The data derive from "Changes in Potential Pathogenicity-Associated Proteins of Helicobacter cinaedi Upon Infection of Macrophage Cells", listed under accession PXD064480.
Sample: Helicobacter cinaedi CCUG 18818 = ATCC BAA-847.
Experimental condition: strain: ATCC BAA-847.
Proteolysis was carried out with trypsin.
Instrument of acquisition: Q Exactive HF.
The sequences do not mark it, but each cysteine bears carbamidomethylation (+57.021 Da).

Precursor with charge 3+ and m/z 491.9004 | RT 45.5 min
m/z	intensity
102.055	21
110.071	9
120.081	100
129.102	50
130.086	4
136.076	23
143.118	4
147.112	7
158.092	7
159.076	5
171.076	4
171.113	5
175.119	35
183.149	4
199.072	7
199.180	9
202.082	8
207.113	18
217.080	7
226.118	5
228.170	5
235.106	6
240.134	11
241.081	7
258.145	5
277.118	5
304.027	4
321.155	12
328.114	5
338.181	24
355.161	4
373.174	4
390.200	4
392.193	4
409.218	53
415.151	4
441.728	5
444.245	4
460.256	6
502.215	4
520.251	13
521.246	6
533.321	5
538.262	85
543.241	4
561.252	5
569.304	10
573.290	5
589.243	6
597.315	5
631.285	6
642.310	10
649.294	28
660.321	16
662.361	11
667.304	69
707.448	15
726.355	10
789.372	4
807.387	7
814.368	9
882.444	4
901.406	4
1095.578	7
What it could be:
1. VKESESFEEAYR, good
Chemical formula: C64H96N16O24
Calculated mass: 1472.6783 Da
Precursor error: +0.7 ppm
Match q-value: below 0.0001
Neutral mass: 1472.679 Da
Annotation: y1 (175.119), y2 (338.181), y3 (409.218), y4 (538.262), y5 (667.304), y6 (814.368), y7 (901.406), b2 (228.170), b4 (444.245), b5 (573.290), b6 (660.321), b7 (807.387), y1-NH3 (158.092), y2-NH3 (321.155), y3-NH3 (392.193), y4-H2O (520.251), y5-H2O (649.294), b6-H2O (642.310), b7-H2O (789.372), int(ES-H2O) (199.072), int(SF-CO) (207.113), int(ES) (217.080), int(SF) (235.106), int(KE-H2O) (240.134), int(KE) (258.145), int(FE) (277.118), imm E (102.055), imm F (120.081), imm Y (136.076)